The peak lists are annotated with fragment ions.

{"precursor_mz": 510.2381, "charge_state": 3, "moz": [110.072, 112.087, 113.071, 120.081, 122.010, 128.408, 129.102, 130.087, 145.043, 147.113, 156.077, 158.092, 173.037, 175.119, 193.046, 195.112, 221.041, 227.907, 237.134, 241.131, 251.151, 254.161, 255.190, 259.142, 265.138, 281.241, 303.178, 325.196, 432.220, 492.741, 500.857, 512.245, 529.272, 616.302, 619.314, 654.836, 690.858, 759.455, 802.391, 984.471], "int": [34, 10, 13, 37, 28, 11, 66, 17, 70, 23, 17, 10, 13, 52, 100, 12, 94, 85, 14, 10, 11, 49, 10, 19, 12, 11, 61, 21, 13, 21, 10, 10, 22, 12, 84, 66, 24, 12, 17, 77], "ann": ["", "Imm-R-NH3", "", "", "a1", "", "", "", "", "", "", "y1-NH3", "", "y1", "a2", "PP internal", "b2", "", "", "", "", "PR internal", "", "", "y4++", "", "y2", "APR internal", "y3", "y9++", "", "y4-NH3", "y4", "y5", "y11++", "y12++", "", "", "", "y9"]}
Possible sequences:
#1 C(mmts)AAPRPPSSSPEQR: very high, 99%
Modifications: methylthio (MMTS) blocking on C1 | Error: +0.2 ppm | Intensity explained: 59% | Bonds covered: 8 of 13 | Order not fixed by the main ion series: C1-A2, P4-R5, P6-S9

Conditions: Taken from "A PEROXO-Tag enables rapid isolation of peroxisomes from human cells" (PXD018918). The biological material was derived from Homo sapiens. Sample details: strain: HEK293T; material: whole-cell lysate; extract: none (whole-cell digest); pool: Control-PEROXO and HA-PEROXO cells combined, high pH fractionated. Proteins were proteolysed with trypsin. Spectrometer: Q Exactive HF-X.